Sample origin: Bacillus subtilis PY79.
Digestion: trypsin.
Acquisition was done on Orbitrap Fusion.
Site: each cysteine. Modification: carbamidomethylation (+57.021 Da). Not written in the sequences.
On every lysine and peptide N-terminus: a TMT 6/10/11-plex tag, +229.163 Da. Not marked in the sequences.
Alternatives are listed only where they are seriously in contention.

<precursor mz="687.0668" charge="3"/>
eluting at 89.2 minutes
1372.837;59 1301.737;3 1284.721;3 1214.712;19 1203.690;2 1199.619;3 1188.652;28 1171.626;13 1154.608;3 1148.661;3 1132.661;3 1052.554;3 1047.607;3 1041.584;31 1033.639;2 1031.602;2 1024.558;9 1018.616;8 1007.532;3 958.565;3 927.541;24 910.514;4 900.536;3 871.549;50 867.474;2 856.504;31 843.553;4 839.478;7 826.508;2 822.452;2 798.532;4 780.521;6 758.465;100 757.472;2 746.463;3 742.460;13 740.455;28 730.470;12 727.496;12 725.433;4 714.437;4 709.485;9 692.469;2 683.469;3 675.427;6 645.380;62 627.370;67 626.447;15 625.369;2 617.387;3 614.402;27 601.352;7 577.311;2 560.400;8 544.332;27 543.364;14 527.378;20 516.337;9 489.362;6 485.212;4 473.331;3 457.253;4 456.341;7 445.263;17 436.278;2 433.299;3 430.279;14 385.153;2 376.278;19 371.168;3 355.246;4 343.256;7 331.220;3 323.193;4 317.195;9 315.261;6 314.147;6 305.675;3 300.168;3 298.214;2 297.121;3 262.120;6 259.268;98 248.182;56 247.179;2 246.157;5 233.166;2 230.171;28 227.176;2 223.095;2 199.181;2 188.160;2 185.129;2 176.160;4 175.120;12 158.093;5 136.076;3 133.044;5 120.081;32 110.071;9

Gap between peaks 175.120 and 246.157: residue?
The step is 71.037; alanine (A) has residue mass 71.037 and matches it.

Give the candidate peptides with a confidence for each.
TNVTLIFNANQALLAAR, 99%

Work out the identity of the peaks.
- 120.08: immonium F
- 158.09: y1-NH3
- 175.12: y1
- 185.13: int AL
- 199.18: int LI-CO
- 227.18: int LI
- 230.17: intact tag
- 246.16: y2
- 262.12: int FN
- 298.21: int ALL
- 300.17: y3-NH3
- 314.15: int ANQ
- 317.20: y3
- 331.22: b1
- 430.28: y4
- 445.26: b2
- 516.34: a3
- 543.36: y5
- 544.33: b3
- 614.40: y6
- 617.39: a4
- 627.37: b4-H2O
- 645.38: b4
- 725.43: y7-NH3
- 730.47: a5
- 740.46: b5-H2O
- 742.46: y7
- 758.47: b5
- 839.48: y8-NH3
- 843.55: a6
- 856.50: y8
- 871.55: b6
- 910.51: y9-NH3
- 927.54: y9
- 1018.62: b7
- 1024.56: y10-NH3
- 1041.58: y10
- 1132.66: b8
- 1171.63: y11-NH3
- 1188.65: y11
- 1203.69: b9
- 1284.72: y12-NH3
- 1301.74: y12

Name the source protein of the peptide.
Transaldolase (tal, P19669), residues 105 to 121.

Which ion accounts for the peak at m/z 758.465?
m/z: 758.465 | Ion: b5 | Description: the first 5 residues (TNVTL), charge 1+

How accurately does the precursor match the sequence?
From the calculated m/z, 687.0669, an error of -0.1 ppm follows.

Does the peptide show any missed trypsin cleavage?
No missed sites.